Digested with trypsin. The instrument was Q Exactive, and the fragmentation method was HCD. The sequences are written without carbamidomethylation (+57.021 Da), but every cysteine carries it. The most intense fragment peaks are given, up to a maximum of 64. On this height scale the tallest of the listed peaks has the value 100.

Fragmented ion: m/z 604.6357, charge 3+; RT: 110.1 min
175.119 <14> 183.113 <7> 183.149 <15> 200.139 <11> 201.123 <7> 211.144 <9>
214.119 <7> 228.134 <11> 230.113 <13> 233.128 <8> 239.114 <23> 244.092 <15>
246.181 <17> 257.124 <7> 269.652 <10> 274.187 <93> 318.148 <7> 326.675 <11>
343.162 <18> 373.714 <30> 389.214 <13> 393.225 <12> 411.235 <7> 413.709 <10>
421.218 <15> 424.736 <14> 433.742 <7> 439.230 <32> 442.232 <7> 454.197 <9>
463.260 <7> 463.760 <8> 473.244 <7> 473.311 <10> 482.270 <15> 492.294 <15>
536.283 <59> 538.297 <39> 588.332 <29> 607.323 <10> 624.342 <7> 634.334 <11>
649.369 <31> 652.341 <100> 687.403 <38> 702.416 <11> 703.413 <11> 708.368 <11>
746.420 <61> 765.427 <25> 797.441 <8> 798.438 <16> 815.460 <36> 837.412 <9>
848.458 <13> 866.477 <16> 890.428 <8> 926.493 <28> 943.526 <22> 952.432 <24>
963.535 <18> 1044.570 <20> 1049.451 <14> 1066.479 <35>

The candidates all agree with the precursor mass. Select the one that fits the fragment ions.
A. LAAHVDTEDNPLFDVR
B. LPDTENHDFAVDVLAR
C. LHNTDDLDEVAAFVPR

A, peptide LAAHVDTEDNPLFDVR. Matched b and y ions: 14 for A, 2 for B and 1 for C.

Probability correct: 99%
Assigned peaks: [(274.19, "y2"), (746.42, "y6"), (536.28, "y4"), (1066.48, "b10"), (649.37, "y5"), (373.71, "y6(2+)"), (952.43, "b9"), (492.29, "b5"), (175.12, "y1"), (1049.45, "b10-17"), (389.21, "y3"), (393.23, "b4"), (708.37, "b7"), (607.32, "b6"), (837.41, "b8")]